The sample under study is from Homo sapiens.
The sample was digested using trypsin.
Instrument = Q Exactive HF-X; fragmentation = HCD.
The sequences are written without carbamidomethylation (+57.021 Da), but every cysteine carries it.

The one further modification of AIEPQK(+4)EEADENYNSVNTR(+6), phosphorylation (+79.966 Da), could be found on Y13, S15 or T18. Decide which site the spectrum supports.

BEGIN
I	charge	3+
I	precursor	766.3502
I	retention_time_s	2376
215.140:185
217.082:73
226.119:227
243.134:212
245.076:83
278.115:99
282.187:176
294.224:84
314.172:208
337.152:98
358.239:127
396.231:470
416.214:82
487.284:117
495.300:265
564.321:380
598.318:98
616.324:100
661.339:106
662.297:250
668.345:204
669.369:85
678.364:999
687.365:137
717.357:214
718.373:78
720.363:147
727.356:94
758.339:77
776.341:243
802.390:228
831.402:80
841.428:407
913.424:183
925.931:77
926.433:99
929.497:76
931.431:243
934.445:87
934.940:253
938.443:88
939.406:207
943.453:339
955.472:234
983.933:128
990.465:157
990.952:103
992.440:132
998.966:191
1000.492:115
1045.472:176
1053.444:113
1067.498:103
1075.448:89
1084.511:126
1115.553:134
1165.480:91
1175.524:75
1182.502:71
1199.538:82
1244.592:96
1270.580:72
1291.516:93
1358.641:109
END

Ion evidence (y5 at 662.297 and y6 at 776.341) fits S15, not Y13. A fit to y2 at 282.187, y3 at 396.231 and y4 at 495.300 is obtained with S15 and not with T18. The modification is on S15: AIEPQK(+4)EEADENYNS(ph)VNTR(+6).

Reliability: secure, 99%
Peak labels:
678.364 → y6-H3PO4
396.231 → y3
841.428 → y7-H3PO4
564.321 → y5-H3PO4
943.453 → y16-H3PO4^2+
495.300 → y4
662.297 → y5
776.341 → y6
955.472 → y8-H3PO4
226.119 → internal PQ
243.134 → internal IE
314.172 → b3
939.406 → y7
215.140 → internal IE-CO
282.187 → y2
687.365 → internal PQK(+4)EEA
1115.553 → b10
992.440 → y16^2+
983.933 → y16-NH3^2+
358.239 → internal PQK(+4)
1084.511 → y9-H3PO4
487.284 → internal EPQK(+4)
1053.444 → y8
1358.641 → b12
616.324 → internal PQK(+4)EE
278.115 → internal NY
1244.592 → b11
245.076 → internal DE
1199.538 → y10-H3PO4
929.497 → b8
217.082 → internal DE-CO
1270.580 → y11-H3PO4
1182.502 → y9